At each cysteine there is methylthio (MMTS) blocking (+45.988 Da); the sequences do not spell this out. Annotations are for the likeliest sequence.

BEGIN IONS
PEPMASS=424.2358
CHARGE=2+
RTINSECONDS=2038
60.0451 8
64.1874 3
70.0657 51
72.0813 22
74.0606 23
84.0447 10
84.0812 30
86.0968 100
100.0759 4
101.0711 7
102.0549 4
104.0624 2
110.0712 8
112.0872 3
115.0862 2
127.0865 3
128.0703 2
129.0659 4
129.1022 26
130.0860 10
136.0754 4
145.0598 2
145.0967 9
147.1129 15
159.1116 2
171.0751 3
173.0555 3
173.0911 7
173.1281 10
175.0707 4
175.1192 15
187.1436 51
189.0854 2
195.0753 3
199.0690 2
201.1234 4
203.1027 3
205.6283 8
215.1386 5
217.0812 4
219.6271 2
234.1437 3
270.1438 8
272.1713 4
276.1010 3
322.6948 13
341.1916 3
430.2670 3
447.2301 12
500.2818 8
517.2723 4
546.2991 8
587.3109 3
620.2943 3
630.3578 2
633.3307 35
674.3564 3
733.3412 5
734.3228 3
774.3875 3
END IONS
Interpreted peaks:
m/z 60.0451: imm. S
m/z 74.0606: a1+
m/z 84.0447: imm. Q-NH3
m/z 84.0812: imm. K-NH3
m/z 86.0968: imm. L/I
m/z 101.0711: imm. Q
m/z 112.0872: imm. R-NH3
m/z 129.1022: y1-H2O+
m/z 130.0860: y1-NH3+
m/z 147.1129: y1+
m/z 173.1281: internal-LS-CO
m/z 187.1436: a2+
m/z 201.1234: internal-LS
m/z 215.1386: b2+
m/z 546.2991: y4+
m/z 633.3307: y5+
Candidate: TLSRQDK (0.60); alternatively something else (0.40)
Measured neutral mass: 846.457 Da

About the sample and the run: Sample organism: Saccharomyces cerevisiae. Digestion was done with trypsin. MS used: Q Exactive.